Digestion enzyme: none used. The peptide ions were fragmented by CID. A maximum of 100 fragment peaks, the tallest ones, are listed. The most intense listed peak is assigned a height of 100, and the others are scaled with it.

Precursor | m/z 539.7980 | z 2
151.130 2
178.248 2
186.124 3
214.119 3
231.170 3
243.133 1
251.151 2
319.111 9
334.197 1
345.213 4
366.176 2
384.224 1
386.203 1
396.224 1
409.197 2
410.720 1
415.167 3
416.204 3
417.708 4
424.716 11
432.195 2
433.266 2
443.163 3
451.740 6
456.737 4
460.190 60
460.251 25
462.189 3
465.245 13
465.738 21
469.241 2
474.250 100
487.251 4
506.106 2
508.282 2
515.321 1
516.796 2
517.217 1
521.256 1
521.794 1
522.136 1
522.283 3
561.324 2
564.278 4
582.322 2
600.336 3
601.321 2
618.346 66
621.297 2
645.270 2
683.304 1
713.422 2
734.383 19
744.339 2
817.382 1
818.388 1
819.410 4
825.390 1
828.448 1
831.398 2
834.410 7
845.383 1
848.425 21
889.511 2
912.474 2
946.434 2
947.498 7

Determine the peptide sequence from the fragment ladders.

The neutral mass is 1077.581 Da for the 2+ precursor at m/z 539.7980.

y ladder, starting at 19.018 for water plus a proton, read from the C-terminus:
y2 231.170: +212.152 = a gap (could be L/I + V, in either order)
y3 345.213: +114.043 = N
y5 515.321: +170.108 = a gap (could be A + V, or G + L/I, in either order)
y7 713.422: +198.101 = a gap (could be P + T, in either order)
y8 828.448: +115.026 = D
From the last y ion up to MH+: 250.14 = a gap (could be H + L/I, in either order)

b ions read from the N-terminal end; the starting point is a proton (1.007):
b2 251.151: +250.144 = a gap (could be H + L/I, in either order)
b3 366.176: +115.025 = D
b5 564.278: +198.102 = a gap (could be P + T, in either order)
b6 621.297: +57.019 = G
b7 734.383: +113.086 = L/I
b8 848.425: +114.042 = N
b9 947.498: +99.073 = V
Delta (MH+ - H2O - last b): 113.08 = L/I

The steps fix [250.144 Da]D[198.102 Da]GLNVL, where a mass stands for residues that they leave open. Any L could be I.

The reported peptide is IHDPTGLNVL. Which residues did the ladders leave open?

Gap 250.144 -> IH (250.143)
Gap 198.102 -> PT (198.100)
Whole peptide: calculated 1077.582 Da, measured 1077.581.

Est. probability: 0.99
Labelled peaks: 474.250: b9++ | 465.738: b9-NH3++ | 848.425: b8 | 734.383: b7 | 465.245: b9-H2O++ | 424.716: b8++ | 947.498: b9 | 564.278: b5 | 345.213: y3 | 186.124: internal NV-CO | 231.170: y2 | 214.119: internal NV | 416.204: b8-NH3++ | 366.176: b3 | 582.322: internal PTGLNV | 831.398: b8-NH3 | 251.151: b2 | 621.297: b6 | 713.422: y7 | 384.224: internal GLNV | 828.448: y8 | 515.321: y5 | 386.203: internal TGLN